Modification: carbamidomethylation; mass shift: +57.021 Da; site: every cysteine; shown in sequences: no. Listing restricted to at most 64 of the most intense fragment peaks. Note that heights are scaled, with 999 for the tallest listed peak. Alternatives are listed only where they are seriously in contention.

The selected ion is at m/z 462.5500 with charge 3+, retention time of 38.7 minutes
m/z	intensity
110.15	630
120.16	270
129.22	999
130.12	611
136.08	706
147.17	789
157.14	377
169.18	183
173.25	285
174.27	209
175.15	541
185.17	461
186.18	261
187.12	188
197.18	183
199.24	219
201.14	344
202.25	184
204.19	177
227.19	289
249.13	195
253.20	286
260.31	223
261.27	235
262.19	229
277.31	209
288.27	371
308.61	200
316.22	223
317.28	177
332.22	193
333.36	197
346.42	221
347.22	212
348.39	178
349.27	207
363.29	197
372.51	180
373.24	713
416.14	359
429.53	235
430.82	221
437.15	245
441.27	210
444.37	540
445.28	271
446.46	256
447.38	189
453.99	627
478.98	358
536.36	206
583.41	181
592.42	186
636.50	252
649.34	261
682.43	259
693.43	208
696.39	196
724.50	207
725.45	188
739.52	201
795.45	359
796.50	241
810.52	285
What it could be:
* NSLDHGIEM[Oxidation]PEK (prob. 99%)
PTMs: oxidation on M9
Molecular formula: C57H92N16O22S
Explained intensity: 22%
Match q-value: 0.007
Neutral mass: 1384.628 Da
Residues the ladder does not order: S2-L3, H5-I7, E8-M9, P10-E11
Peak identities: 129.22 [y_1-H2O], 147.17 [y_1], 373.24 [y_3], 110.15 [immonium H], 478.98 [y_8++], 649.34 [y_5], 636.50 [y_11++], 536.36 [y_9++]

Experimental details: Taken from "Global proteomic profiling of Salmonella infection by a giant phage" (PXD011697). Biological source: Salmonella phage SPN3US. The peptides come from proteins digested with trypsin. Measured on Orbitrap Fusion Lumos. Expect fragment mass errors of up to 0.5 m/z.